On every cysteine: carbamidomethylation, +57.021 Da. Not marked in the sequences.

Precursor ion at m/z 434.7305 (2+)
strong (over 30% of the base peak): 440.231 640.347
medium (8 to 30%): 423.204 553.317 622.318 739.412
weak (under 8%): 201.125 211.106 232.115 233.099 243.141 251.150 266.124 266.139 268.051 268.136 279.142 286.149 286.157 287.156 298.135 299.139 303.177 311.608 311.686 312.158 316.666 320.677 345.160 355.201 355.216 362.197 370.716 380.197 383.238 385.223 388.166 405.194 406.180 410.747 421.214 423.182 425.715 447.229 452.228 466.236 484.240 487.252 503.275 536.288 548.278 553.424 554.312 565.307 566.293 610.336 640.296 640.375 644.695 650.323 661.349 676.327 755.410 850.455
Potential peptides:
#1 EVSIHQR [99%]
Mods: none; Calculated monoisotopic mass: 867.4563 Da; From protein: Zona pellucida sperm-binding protein 4 (ZP4, Q9BH11); Position in protein: 349-355; Observed mass: 867.446 Da; Termini: one end was not made by the enzyme; Stretches of unproven order: Q6-R7
Interpreted peaks:
201.125	a2
211.106	b2-H2O
251.150	internal-IH
266.124	internal-HQ
286.149	y2-NH3
298.135	b3-H2O
303.177	y2
320.677	y5^2+
423.204	y3-NH3
440.231	y3
466.236	internal-SIHQ
536.288	y4-NH3
548.278	b5-H2O
553.317	y4
566.293	b5
640.347	y5
676.327	b6-H2O
739.412	y6

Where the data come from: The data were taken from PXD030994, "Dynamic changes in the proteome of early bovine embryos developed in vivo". This sample is of Bos taurus origin. Sample details: strain: Holstein (donor dams); material: pooled embryos; setting: developed in vivo; time: 8-12 cell stage. Proteolysis was carried out with trypsin. Instrument | timsTOF Pro.